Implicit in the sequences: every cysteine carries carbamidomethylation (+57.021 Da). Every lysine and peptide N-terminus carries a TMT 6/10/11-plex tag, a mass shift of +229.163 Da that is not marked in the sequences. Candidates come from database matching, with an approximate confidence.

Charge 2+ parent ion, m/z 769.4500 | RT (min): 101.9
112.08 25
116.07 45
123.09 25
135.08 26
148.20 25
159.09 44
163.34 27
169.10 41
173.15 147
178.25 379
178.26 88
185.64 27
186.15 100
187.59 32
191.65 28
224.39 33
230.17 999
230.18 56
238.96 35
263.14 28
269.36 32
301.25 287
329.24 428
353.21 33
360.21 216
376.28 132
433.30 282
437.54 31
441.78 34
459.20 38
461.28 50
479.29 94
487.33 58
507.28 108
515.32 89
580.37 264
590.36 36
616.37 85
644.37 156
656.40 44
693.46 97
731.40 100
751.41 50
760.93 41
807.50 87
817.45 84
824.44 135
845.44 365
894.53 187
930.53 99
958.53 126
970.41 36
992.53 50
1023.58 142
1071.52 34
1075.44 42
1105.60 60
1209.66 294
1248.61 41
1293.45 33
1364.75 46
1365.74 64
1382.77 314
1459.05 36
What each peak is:
230.17,tag ion
329.24,b1
845.44,b5
1209.66,y8
301.25,a1
433.30,y2
580.37,y3
894.53,y6
644.37,b3
1023.58,y7
376.28,y1
958.53,b6
731.40,b4
930.53,a6
693.46,y4
515.32,b2
807.50,y5
616.37,a3
817.45,a5
1105.60,b7
487.33,a2
159.09,Imm-W
760.93,parent-17^2
Shortlist:
- VWESNIFGK	99%
Elemental formula: C67[13C]8H114N14[15N]2O18; Calculated monoisotopic mass: 1536.8706 Da; Matched intensity: 62%; From protein: Stage IV sporulation protein A (Dhaf_3378, B8G2P6); Measured neutral mass: 1536.885 Da; Residues the ladder does not order: none

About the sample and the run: Organism: Desulfitobacterium hafniense DCB-2. Sample conditions: strain: DCB-2; material: cells; extract: OFF-Gel peptide fraction; fraction: 06. The sample was digested using trypsin. Instrument: Orbitrap Fusion Lumos; fragmentation: HCD.